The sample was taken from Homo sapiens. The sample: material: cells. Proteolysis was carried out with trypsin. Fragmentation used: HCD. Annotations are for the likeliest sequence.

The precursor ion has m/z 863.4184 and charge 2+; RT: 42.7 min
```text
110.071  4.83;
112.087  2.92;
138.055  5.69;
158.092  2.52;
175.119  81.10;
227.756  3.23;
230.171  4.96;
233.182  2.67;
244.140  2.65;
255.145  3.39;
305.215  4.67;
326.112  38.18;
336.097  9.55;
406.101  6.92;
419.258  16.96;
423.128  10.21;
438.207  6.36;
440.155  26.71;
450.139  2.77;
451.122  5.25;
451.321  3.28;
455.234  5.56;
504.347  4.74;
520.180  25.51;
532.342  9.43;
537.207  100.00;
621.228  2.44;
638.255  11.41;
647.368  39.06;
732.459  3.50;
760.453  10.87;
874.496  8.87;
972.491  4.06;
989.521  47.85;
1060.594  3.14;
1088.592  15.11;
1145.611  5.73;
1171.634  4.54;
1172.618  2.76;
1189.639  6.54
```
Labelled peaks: 537.21: y4, 175.12: y1, 989.52: b6, 647.37: b3, 326.11: y2, 440.16: y3, 520.18: y4-NH3, 419.26: b1, 1088.59: b7, 638.26: y5, 760.45: b4, 423.13: y3-NH3, 532.34: b2, 874.50: b5, 1189.64: b8, 504.35: a2, 305.22: tag ion, 1171.63: b8-H2O, 972.49: b6-NH3, 732.46: a4, 1060.59: a7, 112.09: immonium R-NH3, 1172.62: b8-NH3, 158.09: y1-NH3, 621.23: y5-NH3
Assignment: (+304.21)-NIDINDVTPNC(+47.98)R, probability 90%
PTMs: a TMTpro tag on the N-terminus and trioxidation on C11
Molecular formula: C63[13C]7H117N19[15N]2O27S
Matched intensity: 87%
Cleavages seen: 11 of 11
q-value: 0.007
Protein: 26S proteasome regulatory subunit 8 (PSMC5, P62195)
Neutral mass: 1724.822 Da
Residues the ladder does not order: none